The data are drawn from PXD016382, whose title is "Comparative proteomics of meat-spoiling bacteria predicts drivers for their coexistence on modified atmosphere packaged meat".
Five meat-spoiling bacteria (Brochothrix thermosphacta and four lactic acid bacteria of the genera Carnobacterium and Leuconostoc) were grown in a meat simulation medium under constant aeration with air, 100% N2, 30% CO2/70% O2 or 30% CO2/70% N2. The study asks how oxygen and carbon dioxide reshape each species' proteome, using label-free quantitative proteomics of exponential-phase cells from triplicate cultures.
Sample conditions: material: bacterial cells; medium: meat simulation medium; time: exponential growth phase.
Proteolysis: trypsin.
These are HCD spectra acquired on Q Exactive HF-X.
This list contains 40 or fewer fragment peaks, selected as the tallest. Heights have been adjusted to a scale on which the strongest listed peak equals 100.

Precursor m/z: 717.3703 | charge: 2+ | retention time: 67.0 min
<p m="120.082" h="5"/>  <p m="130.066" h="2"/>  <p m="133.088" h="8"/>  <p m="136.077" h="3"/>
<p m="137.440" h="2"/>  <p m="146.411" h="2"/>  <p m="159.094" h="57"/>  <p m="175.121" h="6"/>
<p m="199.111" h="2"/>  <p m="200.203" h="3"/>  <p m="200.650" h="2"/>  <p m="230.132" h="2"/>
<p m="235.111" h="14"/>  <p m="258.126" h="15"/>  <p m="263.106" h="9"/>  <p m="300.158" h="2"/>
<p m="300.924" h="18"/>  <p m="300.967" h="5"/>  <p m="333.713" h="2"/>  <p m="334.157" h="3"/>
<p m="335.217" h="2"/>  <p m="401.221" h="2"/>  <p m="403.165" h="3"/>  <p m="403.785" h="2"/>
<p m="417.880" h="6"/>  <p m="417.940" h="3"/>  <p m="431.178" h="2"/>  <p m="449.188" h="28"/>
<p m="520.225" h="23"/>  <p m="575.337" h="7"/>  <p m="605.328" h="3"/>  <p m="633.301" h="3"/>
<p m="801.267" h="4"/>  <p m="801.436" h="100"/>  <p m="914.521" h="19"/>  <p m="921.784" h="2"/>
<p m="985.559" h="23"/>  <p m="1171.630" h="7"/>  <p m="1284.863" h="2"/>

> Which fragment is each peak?
175.12 is y1 +R, 575.34 is y4 +TWL, 801.44 is y6 +PE, 401.22 is y6(2+), 914.52 is y7 +L, 985.56 is y8 +A, 1171.63 is y9 +W, 263.11 is b2 +DF, 449.19 is b3 +W, 520.23 is b4 +A, 431.18 is b3-H2O, 235.11 is a2, 230.13 is internal WA-CO, 258.13 is internal WA, 334.16 is internal FW, 120.08 is imm. F, 159.09 is imm. W

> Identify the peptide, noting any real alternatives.
DFWALPETWLR (0.90)

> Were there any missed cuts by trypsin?
It has none.

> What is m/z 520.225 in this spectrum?
For m/z 520.225, the assignment is b4: the first 4 residues (DFWA), charge 1+.

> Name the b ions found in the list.
b2, b3 and b4.